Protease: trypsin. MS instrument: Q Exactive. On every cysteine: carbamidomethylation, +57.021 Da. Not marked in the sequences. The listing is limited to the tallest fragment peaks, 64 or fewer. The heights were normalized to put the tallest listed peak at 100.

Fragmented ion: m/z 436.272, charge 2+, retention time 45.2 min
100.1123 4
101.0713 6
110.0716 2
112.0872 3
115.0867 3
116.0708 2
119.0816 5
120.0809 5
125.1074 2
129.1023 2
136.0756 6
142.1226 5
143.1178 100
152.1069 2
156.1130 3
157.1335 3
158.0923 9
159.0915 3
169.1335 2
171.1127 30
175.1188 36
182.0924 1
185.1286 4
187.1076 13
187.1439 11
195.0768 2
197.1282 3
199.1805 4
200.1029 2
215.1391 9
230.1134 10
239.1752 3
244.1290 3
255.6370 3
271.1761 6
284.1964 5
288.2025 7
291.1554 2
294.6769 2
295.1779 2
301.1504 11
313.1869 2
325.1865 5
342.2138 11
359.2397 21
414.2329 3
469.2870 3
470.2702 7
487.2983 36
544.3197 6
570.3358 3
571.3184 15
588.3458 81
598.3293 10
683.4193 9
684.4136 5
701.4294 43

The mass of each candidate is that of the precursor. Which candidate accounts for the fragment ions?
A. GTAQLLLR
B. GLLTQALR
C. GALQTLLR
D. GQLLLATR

The answer is B, GLLTQALR. b and y ions matched: 3 for A, 9 for B, 2 for C and 1 for D.

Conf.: very high
Identified fragments: 143.1178 = a2+, 588.3458 = y5+, 701.4294 = y6+, 487.2983 = y4+, 175.1188 = y1+, 171.1127 = b2+, 359.2397 = y3+, 571.3184 = y5-NH3+, 342.2138 = y3-NH3+, 301.1504 = internal-TQA, 187.1439 = internal-LT-CO, 230.1134 = internal-TQ, 683.4193 = y6-H2O+, 158.0923 = y1-NH3+, 215.1391 = internal-LT, 470.2702 = y4-NH3+, 288.2025 = y2+, 271.1761 = y2-NH3+, 101.0713 = Imm-Q, 284.1964 = b3+, 185.1286 = internal-AL, 469.2870 = y4-H2O+, 414.2329 = internal-LTQA, 157.1335 = internal-AL-CO, 570.3358 = y5-H2O+, 112.0872 = Imm-R-NH3, 197.1282 = internal-LT-H2O, 200.1029 = internal-QA, 313.1869 = internal-QAL, 294.6769 = y5++